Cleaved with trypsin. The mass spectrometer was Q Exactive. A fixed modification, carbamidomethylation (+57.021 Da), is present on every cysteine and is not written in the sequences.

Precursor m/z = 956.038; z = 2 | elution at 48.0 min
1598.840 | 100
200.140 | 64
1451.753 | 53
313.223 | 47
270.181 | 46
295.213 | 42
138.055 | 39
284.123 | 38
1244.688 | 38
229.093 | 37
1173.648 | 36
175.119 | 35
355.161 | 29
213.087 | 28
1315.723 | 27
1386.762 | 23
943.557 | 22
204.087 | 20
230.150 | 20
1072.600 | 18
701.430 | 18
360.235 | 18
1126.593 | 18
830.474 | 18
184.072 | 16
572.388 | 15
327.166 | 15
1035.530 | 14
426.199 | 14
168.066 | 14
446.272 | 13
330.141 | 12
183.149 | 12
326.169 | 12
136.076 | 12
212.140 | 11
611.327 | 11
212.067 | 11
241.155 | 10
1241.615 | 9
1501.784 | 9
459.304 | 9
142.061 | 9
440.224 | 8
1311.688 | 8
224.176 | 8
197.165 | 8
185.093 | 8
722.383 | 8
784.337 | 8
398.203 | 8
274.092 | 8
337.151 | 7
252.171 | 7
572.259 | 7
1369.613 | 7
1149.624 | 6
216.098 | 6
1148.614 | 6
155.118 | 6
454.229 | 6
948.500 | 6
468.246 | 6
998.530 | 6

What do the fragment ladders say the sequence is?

A precursor at m/z 956.038 with charge 2+ means a neutral mass of 1910.061 Da.

Beginning at water plus a proton (19.018), read the y ions from the C-terminus:
y1 175.119: +156.101 = R
y3 360.235: +185.116 = a gap, perhaps G + K
y4 459.304: +99.069 = V
y5 572.388: +113.084 = L/I
y6 701.430: +129.042 = E
y7 830.474: +129.044 = E
y8 943.557: +113.083 = L/I
y9 1072.600: +129.043 = E
y10 1173.648: +101.048 = T
y11 1244.688: +71.040 = A
y12 1315.723: +71.035 = A
y13 1386.762: +71.039 = A
y14 1501.784: +115.022 = D
y15 1598.840: +97.056 = P
From the final y ion to the full peptide (MH+): 312.23 = unidentified residues

From the N-terminus, the b series, with one proton (1.007) as its origin:
b2 200.140: +199.133 = a gap, perhaps A + K
b3 313.223: +113.083 = L/I

Putting the steps together: {199.133}LPDAAATELEELV{185.116}R. This is not a full sequence. Any L could be I.

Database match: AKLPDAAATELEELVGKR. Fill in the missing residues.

The gap of 199.133 is AK, calculated 199.132.
The gap of 185.116 is GK, calculated 185.116.
Its calculated mass is 1910.047 Da, and the precursor gives 1910.061.

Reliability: highly likely, 90%
Assignments:
- 175.119: y1
- 185.093: int. PD-CO
- 200.140: b2
- 213.087: int. PD
- 270.181: int. LVG
- 284.123: int. PDA
- 295.213: b3-H2O
- 313.223: b3
- 326.169: int. LPD
- 355.161: int. PDAA
- 360.235: y3
- 426.199: int. PDAAA
- 459.304: y4
- 572.388: y5
- 701.430: y6
- 830.474: y7
- 943.557: y8
- 1072.600: y9
- 1173.648: y10
- 1244.688: y11
- 1315.723: y12
- 1386.762: y13
- 1501.784: y14
- 1598.840: y15
Another precursor seems to contribute: NWRDPDQTEGLGLAYLSSHIAHVER/3 at m/z 955.48, with b4 572.259, y5 611.327, b6 784.337, y8 948.500, y9 1035.530, y10 1148.614, y11 1311.688, b12 1369.613